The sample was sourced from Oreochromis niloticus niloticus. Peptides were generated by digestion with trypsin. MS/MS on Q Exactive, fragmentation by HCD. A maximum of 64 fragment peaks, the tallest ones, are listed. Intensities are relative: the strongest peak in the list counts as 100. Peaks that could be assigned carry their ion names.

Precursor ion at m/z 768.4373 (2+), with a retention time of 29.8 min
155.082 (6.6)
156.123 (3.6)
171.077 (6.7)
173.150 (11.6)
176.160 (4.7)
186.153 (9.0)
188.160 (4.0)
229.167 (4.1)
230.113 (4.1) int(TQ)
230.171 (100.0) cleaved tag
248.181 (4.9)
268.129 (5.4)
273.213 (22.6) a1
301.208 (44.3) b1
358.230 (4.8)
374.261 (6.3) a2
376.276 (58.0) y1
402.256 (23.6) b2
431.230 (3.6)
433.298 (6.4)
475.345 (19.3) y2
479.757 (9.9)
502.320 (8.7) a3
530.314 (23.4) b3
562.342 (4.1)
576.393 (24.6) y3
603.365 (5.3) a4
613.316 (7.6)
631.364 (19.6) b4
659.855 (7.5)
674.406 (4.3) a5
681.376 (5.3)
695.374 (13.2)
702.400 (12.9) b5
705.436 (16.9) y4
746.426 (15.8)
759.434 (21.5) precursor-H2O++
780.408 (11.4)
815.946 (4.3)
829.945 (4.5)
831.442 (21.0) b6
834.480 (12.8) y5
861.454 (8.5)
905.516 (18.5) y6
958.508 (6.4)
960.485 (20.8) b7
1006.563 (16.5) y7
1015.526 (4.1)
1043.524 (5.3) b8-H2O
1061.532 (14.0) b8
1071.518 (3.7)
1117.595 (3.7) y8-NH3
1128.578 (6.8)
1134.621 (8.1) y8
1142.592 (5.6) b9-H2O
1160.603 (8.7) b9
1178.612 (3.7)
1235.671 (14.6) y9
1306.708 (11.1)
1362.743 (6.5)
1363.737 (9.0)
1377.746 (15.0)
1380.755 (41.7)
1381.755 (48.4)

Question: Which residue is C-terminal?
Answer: That is lysine (K).

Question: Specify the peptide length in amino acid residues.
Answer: The peptide has 10 residues.

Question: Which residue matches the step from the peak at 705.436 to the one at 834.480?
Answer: Taking the difference yields 129.044, in agreement with glutamate (E), residue mass 129.043.

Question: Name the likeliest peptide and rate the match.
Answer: [+229.1629]-ATQTAEETVK[+229.1629]
How sure: 0.99

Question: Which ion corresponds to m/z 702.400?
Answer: The ion b5 accounts for m/z 702.400: the first 5 residues (ATQTA), charge 1+.

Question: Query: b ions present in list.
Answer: b1, b2, b3, b4, b5, b6, b7, b8 and b9.